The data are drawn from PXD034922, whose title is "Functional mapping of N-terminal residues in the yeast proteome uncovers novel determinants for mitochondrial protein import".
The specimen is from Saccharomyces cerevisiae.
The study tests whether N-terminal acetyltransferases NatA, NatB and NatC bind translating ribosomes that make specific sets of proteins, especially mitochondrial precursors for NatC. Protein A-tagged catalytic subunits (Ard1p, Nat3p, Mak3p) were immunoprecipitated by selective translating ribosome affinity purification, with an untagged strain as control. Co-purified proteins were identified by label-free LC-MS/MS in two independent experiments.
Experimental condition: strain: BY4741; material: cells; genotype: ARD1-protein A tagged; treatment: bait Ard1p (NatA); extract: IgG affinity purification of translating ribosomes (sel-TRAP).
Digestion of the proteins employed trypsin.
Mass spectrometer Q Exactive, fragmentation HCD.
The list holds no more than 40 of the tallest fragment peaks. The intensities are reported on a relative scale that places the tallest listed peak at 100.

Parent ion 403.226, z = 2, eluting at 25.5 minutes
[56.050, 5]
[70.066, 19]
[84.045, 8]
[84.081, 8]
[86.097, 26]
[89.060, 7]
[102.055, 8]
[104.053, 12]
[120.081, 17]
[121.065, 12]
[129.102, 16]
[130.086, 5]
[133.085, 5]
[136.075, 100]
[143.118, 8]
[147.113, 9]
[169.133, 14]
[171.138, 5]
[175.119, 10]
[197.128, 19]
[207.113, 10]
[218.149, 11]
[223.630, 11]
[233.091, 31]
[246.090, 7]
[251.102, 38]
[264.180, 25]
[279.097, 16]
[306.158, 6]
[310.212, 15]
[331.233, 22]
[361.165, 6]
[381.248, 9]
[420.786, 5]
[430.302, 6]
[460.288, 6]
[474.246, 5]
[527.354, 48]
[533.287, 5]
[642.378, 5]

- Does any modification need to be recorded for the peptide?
  No.

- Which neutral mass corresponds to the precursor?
  804.437 Da = 2 × (m/z − 1.00728).

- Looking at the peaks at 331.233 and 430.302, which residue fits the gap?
  The two peaks differ by 99.069; this matches valine (V), residue mass 99.068.

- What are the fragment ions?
  - 70.07: immonium P
- 84.08: immonium K-NH3
- 86.10: immonium L/I
- 129.10: y1-H2O+
- 130.09: y1-NH3+
- 136.08: immonium Y
- 147.11: y1+
- 169.13: internal PV-CO
- 197.13: internal PV
- 218.15: y2+
- 251.10: a2+
- 264.18: y5++
- 279.10: b2+
- 310.21: internal PVL
- 331.23: y3+
- 381.25: internal PVLA
- 430.30: y4+
- 527.35: y5+
- 642.38: y6+

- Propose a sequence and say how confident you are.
  YDPVLAK
Reliability: 99%

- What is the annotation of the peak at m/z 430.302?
  The ion observed at m/z 430.302 is y4+. It represents the last 4 residues (VLAK), charge 1+.

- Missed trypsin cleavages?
  No.

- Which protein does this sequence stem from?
  DNA-directed RNA polymerase I subunit RPA190 (RPA190, P10964), residues 1120 to 1126.

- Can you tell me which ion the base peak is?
  Ion immonium Y is the peak at m/z 136.075: the immonium ion of tyrosine.